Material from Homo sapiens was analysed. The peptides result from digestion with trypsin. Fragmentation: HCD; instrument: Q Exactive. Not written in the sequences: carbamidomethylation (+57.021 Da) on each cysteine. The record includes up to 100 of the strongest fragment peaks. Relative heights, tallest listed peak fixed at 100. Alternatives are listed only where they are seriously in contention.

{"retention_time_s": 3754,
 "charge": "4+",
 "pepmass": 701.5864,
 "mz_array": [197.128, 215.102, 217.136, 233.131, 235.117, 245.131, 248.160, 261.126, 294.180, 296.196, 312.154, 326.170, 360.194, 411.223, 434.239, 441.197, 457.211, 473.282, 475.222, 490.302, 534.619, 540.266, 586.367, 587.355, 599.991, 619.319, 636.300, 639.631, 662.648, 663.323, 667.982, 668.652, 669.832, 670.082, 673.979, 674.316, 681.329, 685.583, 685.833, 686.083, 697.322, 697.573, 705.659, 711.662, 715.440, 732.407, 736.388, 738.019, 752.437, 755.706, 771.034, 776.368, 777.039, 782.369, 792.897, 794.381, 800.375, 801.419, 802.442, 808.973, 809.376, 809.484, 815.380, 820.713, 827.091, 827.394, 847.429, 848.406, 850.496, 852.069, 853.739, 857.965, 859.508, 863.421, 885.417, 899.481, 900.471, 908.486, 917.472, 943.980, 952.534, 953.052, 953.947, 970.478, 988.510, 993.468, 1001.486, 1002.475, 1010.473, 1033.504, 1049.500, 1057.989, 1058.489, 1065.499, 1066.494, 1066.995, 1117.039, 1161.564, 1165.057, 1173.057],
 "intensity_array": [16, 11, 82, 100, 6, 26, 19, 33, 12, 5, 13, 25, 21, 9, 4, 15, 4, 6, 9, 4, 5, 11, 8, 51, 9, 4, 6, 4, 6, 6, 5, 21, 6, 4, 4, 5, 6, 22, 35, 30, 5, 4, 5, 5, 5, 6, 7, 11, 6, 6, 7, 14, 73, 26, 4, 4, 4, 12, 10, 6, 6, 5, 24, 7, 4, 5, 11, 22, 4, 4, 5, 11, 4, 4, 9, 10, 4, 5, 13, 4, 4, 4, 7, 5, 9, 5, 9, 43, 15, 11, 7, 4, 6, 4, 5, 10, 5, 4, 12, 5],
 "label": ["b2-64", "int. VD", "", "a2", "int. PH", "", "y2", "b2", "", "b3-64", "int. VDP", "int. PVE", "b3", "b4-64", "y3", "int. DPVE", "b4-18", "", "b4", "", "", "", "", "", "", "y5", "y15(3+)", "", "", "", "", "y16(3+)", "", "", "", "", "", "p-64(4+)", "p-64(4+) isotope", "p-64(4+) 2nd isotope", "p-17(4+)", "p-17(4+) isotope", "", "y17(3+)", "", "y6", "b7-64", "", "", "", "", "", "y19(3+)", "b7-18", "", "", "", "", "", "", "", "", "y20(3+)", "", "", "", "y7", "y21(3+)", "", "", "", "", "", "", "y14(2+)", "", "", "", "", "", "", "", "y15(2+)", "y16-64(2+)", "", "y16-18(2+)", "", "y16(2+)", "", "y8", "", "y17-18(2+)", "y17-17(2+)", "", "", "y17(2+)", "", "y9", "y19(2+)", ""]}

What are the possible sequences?
1. M[+15.9949]IVDPVEPHGEM[+15.9949]KFQWDLNAWTK - very strong

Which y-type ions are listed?
y2, y3, y5, y6, y7, y8, y9, y14, y15, y16, y17, y19, y20 and y21.

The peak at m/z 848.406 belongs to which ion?
The peak at m/z 848.406 belongs to y21(3+), i.e. the last 21 residues (VDPVEPHGEMKFQWDLNAWTK), charge 3+.